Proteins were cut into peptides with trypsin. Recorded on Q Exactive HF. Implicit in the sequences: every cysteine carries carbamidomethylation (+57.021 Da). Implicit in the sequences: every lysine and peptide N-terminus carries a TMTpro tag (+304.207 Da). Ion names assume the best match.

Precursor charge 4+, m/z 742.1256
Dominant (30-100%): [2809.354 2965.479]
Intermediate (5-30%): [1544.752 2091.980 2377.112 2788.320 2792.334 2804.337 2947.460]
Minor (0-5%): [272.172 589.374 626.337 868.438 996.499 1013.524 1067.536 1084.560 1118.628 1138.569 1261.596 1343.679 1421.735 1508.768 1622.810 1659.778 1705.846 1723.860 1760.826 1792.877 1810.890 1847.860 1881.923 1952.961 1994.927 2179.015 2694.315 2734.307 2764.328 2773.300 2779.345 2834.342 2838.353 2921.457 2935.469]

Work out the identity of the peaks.
272.172: y2+ | 1013.524: y8+ | 1084.560: y9+ | 1343.679: y12+ | 1544.752: y14+ | 1659.778: y15+ | 1760.826: y16+ | 1847.860: y17+ | 1994.927: y18+ | 2091.980: y19+ | 2179.015: y20+ | 2377.112: y22+ | 589.374: b2+ | 1118.628: b7+ | 1421.735: b10+ | 1508.768: b11+ | 1622.810: b12+ | 1723.860: b13+ | 1810.890: b14+ | 1881.923: b15+ | 1952.961: b16+ | 2694.315: b22+ | 626.337: y5-NH3+ | 868.438: y7-NH3+ | 996.499: y8-NH3+ | 1067.536: y9-NH3+ | 1138.569: y10-NH3+ | 1705.846: b13-H2O+ | 1792.877: b14-H2O+ | 2965.479: prec+

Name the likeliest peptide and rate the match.
QRPTSPFSTDSNTSAAQNQSQRPR, 98%